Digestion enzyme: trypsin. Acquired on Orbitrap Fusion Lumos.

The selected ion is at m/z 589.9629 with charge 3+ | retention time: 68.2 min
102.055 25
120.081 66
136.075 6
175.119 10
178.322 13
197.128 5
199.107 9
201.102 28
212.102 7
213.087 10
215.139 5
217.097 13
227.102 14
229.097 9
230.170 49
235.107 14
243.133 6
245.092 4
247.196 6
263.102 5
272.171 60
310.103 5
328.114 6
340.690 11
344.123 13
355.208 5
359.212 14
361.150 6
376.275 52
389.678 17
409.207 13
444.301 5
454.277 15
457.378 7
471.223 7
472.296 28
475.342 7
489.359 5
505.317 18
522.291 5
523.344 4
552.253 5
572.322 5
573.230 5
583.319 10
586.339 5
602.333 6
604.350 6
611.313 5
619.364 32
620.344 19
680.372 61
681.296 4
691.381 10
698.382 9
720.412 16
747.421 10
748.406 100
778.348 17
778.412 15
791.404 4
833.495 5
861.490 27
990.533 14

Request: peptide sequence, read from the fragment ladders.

The precursor at m/z 589.9629 with charge 3+ has a neutral mass of 1766.867 Da.

y series read C-terminus first; origin at water plus a proton (19.018):
y1 175.119: +156.101 = R
y2 272.171: +97.052 = P
y ion 552.253: +280.082 = a gap that this step does not resolve
y ion 681.296: +129.043 = E
y ion 778.348: +97.052 = P
Remainder from the last y ion to MH+: 989.53 = a gap that this step does not resolve

The b series goes from the N-terminus, and its starting value is a proton (1.007):
b1 359.212: +358.205 = E with the terminal +229.16
b2 472.296: +113.084 = L/I
b3 619.364: +147.068 = F
b4 748.406: +129.042 = E
b5 861.490: +113.084 = L/I
b6 990.533: +129.043 = E

So far the sequence reads (+229.16)-ELFELEPE<280.082>PR, with masses in place of the unread parts. Read L as L or I.

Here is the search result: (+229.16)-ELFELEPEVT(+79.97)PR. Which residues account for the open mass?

VT(+79.97) accounts for the 280.082 gap (calc. 280.082).
Total: 1766.869 Da calculated, 1766.867 Da from the precursor.

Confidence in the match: 99%
Peak identities: imm(E) 102.055 | imm(F) 120.081 | y1 175.119 | EP-28 internal 199.107 | EL-28 internal 215.139 | EP internal 227.102 | tag ion 230.170 | EL internal 243.133 | y2 272.171 | y6-98^2+ 340.690 | y3-98 355.208 | b1 359.212 | y6^2+ 389.678 | a2 444.301 | y4-98 454.277 | b2 472.296 | y4 552.253 | y5-98 583.319 | b3 619.364 | y6-98 680.372 | y5 681.296 | a4 720.412 | b4 748.406 | y6 778.348 | a5 833.495 | b5 861.490 | b6 990.533